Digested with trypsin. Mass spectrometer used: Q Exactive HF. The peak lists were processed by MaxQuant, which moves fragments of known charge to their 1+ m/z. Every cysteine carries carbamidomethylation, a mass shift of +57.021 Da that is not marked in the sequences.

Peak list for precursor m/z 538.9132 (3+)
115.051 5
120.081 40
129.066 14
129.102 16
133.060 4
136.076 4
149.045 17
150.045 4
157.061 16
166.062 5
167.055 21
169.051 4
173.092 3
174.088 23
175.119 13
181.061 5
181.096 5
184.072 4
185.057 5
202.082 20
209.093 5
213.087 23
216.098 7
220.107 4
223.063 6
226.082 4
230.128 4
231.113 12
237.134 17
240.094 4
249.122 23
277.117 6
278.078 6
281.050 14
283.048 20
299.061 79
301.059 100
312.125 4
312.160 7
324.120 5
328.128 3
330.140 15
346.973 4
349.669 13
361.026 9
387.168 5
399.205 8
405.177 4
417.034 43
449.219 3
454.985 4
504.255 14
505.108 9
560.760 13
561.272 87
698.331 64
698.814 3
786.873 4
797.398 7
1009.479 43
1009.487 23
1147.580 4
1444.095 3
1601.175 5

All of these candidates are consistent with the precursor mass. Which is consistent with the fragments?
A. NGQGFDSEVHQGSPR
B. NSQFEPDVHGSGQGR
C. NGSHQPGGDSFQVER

Answer: B
Compare the matched b and y ions: 1 for A, 10 for B and 1 for C.

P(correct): 99%
Annotated peaks: 561.272 (y6), 698.331 (y7), 1009.479 (y10), 120.081 (immonium F), 174.088 (a2), 202.082 (b2), 330.140 (b3), 504.255 (y5), 349.669 (y7^2), 175.119 (y1), 560.760 (y11-H2O^2), 399.205 (y8^2), 797.398 (y8), 387.168 (int QFE-H2O), 185.057 (b2-NH3), 405.177 (int QFE), 184.072 (b2-H2O), 698.814 (y13-NH3^2)